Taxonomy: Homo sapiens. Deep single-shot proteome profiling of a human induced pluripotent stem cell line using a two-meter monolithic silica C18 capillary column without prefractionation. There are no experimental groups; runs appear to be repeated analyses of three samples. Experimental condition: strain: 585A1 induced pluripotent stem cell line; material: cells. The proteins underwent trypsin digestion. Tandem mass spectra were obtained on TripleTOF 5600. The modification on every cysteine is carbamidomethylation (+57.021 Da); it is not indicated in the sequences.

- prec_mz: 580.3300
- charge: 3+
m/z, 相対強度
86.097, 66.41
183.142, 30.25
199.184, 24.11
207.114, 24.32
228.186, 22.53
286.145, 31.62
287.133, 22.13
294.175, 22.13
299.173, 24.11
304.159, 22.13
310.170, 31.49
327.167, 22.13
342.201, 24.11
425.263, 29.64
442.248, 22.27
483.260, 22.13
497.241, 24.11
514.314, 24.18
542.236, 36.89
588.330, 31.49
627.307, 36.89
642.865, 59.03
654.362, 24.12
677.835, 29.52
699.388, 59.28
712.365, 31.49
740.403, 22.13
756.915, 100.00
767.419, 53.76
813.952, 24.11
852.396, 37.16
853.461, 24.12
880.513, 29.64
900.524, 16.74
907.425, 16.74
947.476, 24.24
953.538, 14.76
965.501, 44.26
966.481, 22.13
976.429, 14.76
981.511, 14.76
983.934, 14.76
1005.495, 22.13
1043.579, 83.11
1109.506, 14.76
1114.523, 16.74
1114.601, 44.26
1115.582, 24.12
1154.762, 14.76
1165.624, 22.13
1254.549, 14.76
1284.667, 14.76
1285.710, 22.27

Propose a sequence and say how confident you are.
1. ILDIGLAYINHLVER (confidence 99%)

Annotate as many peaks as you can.
304.16 [y2], 767.42 [y6], 880.51 [y7], 1043.58 [y8], 1114.60 [y9], 642.87 [y11^2], 699.39 [y12^2], 756.92 [y13^2], 342.20 [b3], 287.13 [y2-NH3], 199.18 [a2], 86.10 [L/I immonium]